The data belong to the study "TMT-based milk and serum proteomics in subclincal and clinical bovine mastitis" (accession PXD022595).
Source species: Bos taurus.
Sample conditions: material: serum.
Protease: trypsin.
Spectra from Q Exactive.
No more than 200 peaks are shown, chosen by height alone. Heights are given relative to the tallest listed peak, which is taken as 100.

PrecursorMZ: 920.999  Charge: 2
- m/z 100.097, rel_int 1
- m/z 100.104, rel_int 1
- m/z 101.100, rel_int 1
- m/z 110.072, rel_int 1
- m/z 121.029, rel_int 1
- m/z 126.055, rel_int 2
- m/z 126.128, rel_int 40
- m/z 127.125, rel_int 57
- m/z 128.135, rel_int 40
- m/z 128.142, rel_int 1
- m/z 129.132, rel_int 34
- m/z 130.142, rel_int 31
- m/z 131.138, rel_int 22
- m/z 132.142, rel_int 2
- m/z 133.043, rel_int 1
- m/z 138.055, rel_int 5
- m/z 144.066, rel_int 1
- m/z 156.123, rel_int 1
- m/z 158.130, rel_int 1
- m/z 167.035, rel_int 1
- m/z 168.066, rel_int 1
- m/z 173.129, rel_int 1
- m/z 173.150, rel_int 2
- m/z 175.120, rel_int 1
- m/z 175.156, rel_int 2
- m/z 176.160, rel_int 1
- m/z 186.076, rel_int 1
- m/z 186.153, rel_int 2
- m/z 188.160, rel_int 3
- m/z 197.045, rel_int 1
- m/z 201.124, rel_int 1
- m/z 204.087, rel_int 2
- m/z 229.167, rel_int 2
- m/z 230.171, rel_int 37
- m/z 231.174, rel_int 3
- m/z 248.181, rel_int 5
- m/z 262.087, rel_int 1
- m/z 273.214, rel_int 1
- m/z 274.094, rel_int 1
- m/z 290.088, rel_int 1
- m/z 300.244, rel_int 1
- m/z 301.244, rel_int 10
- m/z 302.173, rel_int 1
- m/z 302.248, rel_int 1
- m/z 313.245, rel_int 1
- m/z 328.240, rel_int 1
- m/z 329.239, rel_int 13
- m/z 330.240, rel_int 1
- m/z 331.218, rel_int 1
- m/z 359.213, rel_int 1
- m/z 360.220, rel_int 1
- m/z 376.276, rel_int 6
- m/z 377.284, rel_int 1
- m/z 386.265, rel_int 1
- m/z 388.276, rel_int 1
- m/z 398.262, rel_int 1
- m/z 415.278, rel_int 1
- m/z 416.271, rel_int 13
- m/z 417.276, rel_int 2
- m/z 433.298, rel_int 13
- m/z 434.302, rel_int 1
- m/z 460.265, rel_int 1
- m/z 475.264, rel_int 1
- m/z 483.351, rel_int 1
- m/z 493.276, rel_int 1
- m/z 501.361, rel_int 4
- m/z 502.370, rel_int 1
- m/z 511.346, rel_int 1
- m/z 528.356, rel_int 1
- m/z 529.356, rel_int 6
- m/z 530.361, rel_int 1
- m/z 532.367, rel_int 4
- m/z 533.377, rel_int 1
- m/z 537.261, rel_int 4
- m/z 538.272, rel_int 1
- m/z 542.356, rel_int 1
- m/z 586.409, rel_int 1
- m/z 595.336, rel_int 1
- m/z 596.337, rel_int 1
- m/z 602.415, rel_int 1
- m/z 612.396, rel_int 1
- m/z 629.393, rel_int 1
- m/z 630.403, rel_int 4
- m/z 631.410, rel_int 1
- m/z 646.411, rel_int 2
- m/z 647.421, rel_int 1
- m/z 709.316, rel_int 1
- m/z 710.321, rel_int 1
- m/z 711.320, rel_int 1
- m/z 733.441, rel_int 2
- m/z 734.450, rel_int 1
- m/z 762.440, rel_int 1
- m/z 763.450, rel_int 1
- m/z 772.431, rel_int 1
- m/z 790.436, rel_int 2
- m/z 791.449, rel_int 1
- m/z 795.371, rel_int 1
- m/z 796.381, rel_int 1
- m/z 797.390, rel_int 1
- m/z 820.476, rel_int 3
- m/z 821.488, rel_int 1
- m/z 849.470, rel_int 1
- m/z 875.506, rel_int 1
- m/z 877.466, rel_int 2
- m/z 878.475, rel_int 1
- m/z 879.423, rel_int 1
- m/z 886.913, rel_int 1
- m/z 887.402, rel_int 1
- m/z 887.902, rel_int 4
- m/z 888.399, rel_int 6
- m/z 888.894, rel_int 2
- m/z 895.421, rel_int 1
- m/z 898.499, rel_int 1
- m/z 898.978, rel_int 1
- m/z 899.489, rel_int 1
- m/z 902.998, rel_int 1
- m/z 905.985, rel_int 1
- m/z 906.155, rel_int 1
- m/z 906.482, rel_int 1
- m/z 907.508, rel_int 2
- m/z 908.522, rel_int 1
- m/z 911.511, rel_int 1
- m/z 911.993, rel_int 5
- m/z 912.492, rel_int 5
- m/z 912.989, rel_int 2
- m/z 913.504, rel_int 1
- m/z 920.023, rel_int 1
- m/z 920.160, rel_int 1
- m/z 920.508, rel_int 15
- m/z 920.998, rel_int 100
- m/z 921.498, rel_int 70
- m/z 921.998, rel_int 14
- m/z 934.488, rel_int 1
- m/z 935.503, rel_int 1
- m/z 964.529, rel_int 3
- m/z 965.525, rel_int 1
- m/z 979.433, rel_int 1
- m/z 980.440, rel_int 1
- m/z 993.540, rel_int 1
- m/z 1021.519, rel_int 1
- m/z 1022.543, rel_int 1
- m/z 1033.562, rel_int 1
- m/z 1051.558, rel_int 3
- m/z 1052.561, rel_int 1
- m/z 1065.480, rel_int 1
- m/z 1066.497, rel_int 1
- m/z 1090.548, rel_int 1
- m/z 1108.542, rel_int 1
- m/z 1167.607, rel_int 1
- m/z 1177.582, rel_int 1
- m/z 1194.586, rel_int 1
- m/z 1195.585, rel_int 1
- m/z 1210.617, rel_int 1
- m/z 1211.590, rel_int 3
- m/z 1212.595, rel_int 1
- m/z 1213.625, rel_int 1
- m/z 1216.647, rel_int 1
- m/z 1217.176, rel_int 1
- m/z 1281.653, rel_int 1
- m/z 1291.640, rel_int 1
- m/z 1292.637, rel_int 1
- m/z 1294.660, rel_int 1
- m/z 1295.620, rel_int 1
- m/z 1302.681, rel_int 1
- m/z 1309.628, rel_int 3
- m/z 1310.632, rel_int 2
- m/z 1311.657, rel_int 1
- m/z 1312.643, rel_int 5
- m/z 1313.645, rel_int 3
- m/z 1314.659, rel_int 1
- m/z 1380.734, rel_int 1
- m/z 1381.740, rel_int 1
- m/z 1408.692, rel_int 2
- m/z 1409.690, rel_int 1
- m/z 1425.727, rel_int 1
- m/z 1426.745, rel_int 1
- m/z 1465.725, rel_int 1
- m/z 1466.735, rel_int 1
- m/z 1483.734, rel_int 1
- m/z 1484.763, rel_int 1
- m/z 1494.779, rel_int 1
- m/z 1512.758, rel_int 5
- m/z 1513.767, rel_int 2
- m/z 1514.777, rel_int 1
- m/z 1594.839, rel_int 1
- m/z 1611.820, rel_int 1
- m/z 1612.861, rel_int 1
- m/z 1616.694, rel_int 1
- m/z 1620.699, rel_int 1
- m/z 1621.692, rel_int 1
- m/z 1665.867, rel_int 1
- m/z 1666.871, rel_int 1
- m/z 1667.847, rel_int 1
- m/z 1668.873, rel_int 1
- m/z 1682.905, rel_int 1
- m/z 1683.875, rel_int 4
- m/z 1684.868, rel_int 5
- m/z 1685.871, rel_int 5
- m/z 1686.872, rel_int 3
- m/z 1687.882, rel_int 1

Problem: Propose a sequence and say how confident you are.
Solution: [TMT6plex]-VSITC[Carbamidomethyl]SGSSSNVGK[TMT6plex]
P(correct): 99%

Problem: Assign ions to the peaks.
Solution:
| m/z | ion |
|---|---|
| 376.276 | y1 |
| 433.298 | y2 |
| 532.367 | y3 |
| 646.411 | y4 |
| 733.441 | y5 |
| 820.476 | y6 |
| 907.508 | y7 |
| 964.529 | y8 |
| 1051.558 | y9 |
| 1211.590 | y10 |
| 1312.643 | y11 |
| 1425.727 | y12 |
| 1512.758 | y13 |
| 329.239 | b1 |
| 416.271 | b2 |
| 529.356 | b3 |
| 630.403 | b4 |
| 790.436 | b5 |
| 877.466 | b6 |
| 934.488 | b7 |
| 1021.519 | b8 |
| 1195.585 | b10 |
| 1309.628 | b11 |
| 1408.692 | b12 |
| 1465.725 | b13 |
| 1295.620 | y11-17 |
| 398.262 | b2-18 |
| 511.346 | b3-18 |
| 612.396 | b4-18 |
| 772.431 | b5-18 |
| 1090.548 | b9-18 |
| 1177.582 | b10-18 |
| 301.244 | a1 |
| 388.276 | a2 |
| 501.361 | a3 |
| 762.440 | a5 |
| 849.470 | a6 |
| 911.993 | precursor-18^2 |
| 920.998 | precursor^2 |
| 173.129 | internal-SI-28 |
| 201.124 | internal-SI |
| 262.087 | internal-TC[Carbamidomethyl] |
| 302.173 | internal-SIT |
| 133.043 | C(cam) immonium |
| 230.171 | intact tag |
| 126.128 | tag reporter |
| 127.125 | tag reporter |
| 128.135 | tag reporter |
| 128.142 | tag reporter |
| 129.132 | tag reporter |
| 130.142 | tag reporter |
| 131.138 | tag reporter |
| 132.142 | tag reporter isotope |
| 231.174 | intact tag isotope |
| 302.248 | a1 isotope |
| 330.240 | b1 isotope |
| 417.276 | b2 isotope |
| 434.302 | y2 isotope |
| 530.361 | b3 isotope |
| 631.410 | b4 isotope |
| 734.450 | y5 isotope |
| 763.450 | a5 isotope |
| 878.475 | b6 isotope |
| 912.492 | precursor-18^2 isotope |
| 912.989 | precursor-18^2 2nd isotope |
| 921.498 | precursor^2 isotope |
| 921.998 | precursor^2 2nd isotope |
| 965.525 | y8 isotope |
| 1052.561 | y9 isotope |
| 1212.595 | y10 isotope |
| 1310.632 | b11 isotope |
| 1313.645 | y11 isotope |
| 1314.659 | y11 2nd isotope |
| 1409.690 | b12 isotope |
| 1466.735 | b13 isotope |
| 1513.767 | y13 isotope |
| 1514.777 | y13 2nd isotope |

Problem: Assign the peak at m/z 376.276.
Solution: The peak at m/z 376.276 is y1: the last residue (K), charge 1+.

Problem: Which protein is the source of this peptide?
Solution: Ig lamda chain variable region (A0A6B9SEE4), residues 20 to 33.

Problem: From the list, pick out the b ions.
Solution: b1, b2, b3, b4, b5, b6, b7, b8, b10, b11, b12 and b13.